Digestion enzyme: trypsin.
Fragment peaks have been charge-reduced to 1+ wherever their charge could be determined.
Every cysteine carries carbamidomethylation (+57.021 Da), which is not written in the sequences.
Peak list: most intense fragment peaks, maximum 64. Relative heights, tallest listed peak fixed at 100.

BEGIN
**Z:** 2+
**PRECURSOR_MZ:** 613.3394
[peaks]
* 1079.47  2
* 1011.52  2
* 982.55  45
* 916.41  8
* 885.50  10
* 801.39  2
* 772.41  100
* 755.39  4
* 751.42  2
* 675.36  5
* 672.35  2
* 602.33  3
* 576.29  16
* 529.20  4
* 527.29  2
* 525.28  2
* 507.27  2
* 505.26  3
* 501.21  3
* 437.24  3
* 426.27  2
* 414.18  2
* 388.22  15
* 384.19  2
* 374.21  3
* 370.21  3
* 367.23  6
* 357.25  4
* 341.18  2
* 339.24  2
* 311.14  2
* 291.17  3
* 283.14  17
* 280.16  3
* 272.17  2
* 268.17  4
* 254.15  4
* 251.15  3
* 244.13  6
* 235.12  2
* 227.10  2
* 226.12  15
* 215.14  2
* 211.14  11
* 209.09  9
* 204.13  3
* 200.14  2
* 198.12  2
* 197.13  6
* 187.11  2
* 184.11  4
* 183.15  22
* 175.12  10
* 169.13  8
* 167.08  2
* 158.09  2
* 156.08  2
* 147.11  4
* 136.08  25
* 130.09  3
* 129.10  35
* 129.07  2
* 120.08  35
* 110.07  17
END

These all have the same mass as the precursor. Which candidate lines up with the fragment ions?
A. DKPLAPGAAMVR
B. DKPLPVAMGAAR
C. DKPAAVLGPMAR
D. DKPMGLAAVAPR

Candidate B.

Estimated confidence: 98%
Fragment matches:
175.12	y1
374.21	y4
505.26	y5
576.29	y6
675.36	y7
772.41	y8
885.50	y9
982.55	y10
244.13	b2
341.18	b3
158.09	y1-NH3
755.39	y8-NH3
226.12	b2-H2O
227.10	b2-NH3
437.24	b4-NH3
129.07	internal GA
169.13	internal PV-CO
183.15	internal PL-CO
197.13	internal PV
211.14	internal PL
268.17	internal PVA
339.24	internal KPL